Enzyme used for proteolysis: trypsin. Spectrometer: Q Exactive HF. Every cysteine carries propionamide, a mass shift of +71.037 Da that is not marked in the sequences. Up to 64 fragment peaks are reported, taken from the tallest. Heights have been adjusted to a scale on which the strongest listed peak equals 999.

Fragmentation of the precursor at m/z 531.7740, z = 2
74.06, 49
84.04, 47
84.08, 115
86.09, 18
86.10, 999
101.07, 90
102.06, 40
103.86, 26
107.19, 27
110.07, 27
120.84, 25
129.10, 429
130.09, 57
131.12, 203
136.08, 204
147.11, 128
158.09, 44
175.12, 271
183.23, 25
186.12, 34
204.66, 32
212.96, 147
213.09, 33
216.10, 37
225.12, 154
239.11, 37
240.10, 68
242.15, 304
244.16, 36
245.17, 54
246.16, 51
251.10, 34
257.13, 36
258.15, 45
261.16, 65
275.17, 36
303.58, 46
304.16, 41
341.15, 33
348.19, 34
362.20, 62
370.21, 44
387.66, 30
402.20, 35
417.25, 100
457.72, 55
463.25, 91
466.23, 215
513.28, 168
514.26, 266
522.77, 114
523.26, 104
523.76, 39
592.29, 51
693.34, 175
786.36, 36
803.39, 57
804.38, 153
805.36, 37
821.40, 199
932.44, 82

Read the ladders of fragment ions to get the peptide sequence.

The neutral mass is 1061.533 Da for the 2+ precursor at m/z 531.7740.

The y ladder begins at 19.018 (water plus a proton) and is read from the C-terminus:
y1 147.11: +128.09 = K
y2 261.16: +114.05 = N
y3 362.20: +101.04 = T
y4 463.25: +101.05 = T
y5 592.29: +129.04 = E
y6 693.34: +101.05 = T
y7 821.40: +128.06 = Q
Step from the last y ion to MH+: 241.14 = a gap, perhaps L/I + Q

We read the b series from the N-terminus, starting from a proton (1.007):
b2 242.15: +241.14 = a gap, perhaps L/I + Q
b3 370.21: +128.06 = Q

The steps fix <gap 241.14>QTETTNK, where a mass stands for residues that they leave open.

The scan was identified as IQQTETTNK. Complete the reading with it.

The gap of 241.14 is IQ, calculated 241.143.
Whole peptide: calculated 1061.535 Da, measured 1061.533.

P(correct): 99%
Fragment matches: 147.11 [y1] | 261.16 [y2] | 362.20 [y3] | 463.25 [y4] | 592.29 [y5] | 693.34 [y6] | 821.40 [y7] | 242.15 [b2] | 370.21 [b3] | 129.10 [y1-18] | 130.09 [y1-17] | 803.39 [y7-18] | 804.38 [y7-17] | 402.20 [y7-18^2] | 932.44 [y8-17] | 466.23 [y8-18^2] | 225.12 [b2-17] | 522.77 [precursor-18^2] | 523.26 [precursor-17^2] | 216.10 [int. TN] | 257.13 [int. QQ] | 74.06 [immonium T] | 84.04 [immonium E-18] | 84.08 [immonium K-17] | 86.10 [immonium L/I] | 101.07 [immonium Q] | 102.06 [immonium E]